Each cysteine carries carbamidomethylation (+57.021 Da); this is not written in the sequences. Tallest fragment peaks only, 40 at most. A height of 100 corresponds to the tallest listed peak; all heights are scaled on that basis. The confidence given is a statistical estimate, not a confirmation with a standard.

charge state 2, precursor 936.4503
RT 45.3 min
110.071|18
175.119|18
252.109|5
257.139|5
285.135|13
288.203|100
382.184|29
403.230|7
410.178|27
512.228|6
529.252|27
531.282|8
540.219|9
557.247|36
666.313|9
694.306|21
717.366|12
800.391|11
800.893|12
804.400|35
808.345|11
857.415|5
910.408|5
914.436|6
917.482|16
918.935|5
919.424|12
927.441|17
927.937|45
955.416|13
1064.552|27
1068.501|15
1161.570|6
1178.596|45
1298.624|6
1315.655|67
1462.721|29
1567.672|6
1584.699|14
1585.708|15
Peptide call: TGNHFHNFISWQDLR
Confidence in the match: firm
Alternative assignments: none
Modified residues: none
Chemical formula: C85H118N26O23
Calculated monoisotopic mass: 1870.8863 Da
Precursor error: -0.1 ppm
Species: Homo sapiens
Neutral mass: 1870.886 Da
Residues whose order the peaks leave open: T1-G2, W11-Q12
Annotation: 110.07 (H immonium) | 175.12 (y_1) | 252.11 (int. NH) | 257.14 (int. HF-CO) | 285.14 (int. HF) | 288.20 (y_2) | 382.18 (a_4) | 403.23 (y_3) | 410.18 (b_4) | 529.25 (a_5) | 540.22 (b_5-NH3) | 557.25 (b_5) | 666.31 (a_6) | 694.31 (b_6) | 717.37 (y_5) | 800.39 (y_12++) | 800.89 (y_12++ 13C) | 804.40 (y_6) | 808.35 (b_7) | 857.42 (y_13++) | 917.48 (y_7) | 927.44 (parent-H2O++) | 927.94 (parent-NH3++) | 955.42 (b_8) | 1064.55 (y_8) | 1068.50 (b_9) | 1161.57 (y_9-NH3) | 1178.60 (y_9) | 1298.62 (y_10-NH3) | 1315.66 (y_10) | 1462.72 (y_11) | 1567.67 (b_13-NH3) | 1584.70 (b_13) | 1585.71 (b_13 13C)

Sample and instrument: This one is from Homo sapiens. For digestion, trypsin was used. Ion dissociation was performed by HCD.